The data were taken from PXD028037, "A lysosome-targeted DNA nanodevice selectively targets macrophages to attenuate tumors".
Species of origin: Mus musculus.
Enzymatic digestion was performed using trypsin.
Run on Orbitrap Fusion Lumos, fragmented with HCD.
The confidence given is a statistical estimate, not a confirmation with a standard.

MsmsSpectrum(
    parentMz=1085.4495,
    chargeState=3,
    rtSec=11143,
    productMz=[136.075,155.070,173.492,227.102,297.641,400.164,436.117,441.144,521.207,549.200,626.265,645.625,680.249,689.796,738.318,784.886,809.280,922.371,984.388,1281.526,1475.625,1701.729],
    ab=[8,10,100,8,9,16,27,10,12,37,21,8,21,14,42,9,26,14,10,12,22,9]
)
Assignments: [(136.075, "imm. Y"), (227.102, "int(PE)"), (400.164, "int(PAAC(cam))"), (436.117, "b3"), (521.207, "a4"), (549.200, "b4"), (626.265, "int(PAAC(cam)PE)"), (680.249, "b5"), (689.796, "y13²⁺"), (738.318, "y14²⁺"), (809.280, "b6"), (922.371, "b7"), (984.388, "y9"), (1281.526, "y12"), (1475.625, "y14"), (1701.729, "y16")]
Leading candidate: C(pyrocam)EYLMELMTPAAC(cam)PEPPPEAPSDGDHDEL
Est. probability: 0.40
Competing matches: none
Measured neutral mass: 3253.327 Da